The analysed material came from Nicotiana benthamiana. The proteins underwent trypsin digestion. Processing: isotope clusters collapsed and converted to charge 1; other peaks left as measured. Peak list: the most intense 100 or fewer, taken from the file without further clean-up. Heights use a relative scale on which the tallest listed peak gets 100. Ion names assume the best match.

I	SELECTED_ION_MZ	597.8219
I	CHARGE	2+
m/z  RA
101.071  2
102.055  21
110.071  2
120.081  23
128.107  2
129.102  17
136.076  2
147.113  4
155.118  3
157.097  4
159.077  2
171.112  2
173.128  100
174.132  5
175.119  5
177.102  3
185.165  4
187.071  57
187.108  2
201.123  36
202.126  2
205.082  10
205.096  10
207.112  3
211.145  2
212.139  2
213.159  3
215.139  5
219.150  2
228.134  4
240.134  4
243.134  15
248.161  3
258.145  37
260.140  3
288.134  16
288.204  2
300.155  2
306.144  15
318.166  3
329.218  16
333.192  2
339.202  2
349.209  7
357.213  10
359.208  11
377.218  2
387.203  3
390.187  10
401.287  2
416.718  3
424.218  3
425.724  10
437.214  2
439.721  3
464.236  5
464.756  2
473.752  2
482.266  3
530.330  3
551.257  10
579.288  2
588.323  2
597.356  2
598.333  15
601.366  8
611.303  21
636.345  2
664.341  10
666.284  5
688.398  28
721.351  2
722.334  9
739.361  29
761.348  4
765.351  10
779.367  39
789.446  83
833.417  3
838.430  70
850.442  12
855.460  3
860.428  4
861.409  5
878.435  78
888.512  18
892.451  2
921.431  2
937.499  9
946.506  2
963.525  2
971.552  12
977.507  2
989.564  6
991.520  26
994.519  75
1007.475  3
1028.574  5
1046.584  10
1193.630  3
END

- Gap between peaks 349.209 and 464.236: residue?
  Observed difference: 115.027. Matching residue: aspartate (D). Residue mass: 115.027.

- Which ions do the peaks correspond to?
  147.11 y1+ +K, 248.16 y2+ +T, 349.21 y3+ +T, 464.24 y4+ +D, 611.30 y5+ +F, 739.36 y6+ +Q, 838.43 y7+ +V, 937.50 y8+ +V, 994.52 y9+ +G, 201.12 b2+ +SL, 258.15 b3+ +G, 357.21 b4+ +V, 129.10 y1-H2O+, 721.35 y6-H2O+, 722.33 y6-NH3+, 240.13 b3-H2O+, 339.20 b4-H2O+, 173.13 a2+, 329.22 a4+, 101.07 immonium Q, 120.08 immonium F, 174.13 a2+ 13C, 202.13 b2+ 13C

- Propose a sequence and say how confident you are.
  SLGVVQFDTTK
Estimated probability: 0.99

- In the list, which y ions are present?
  y1, y2, y3, y4, y5, y6, y7, y8 and y9.

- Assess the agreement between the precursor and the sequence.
  Calculated m/z 597.8219 implies an error of 0.0 ppm.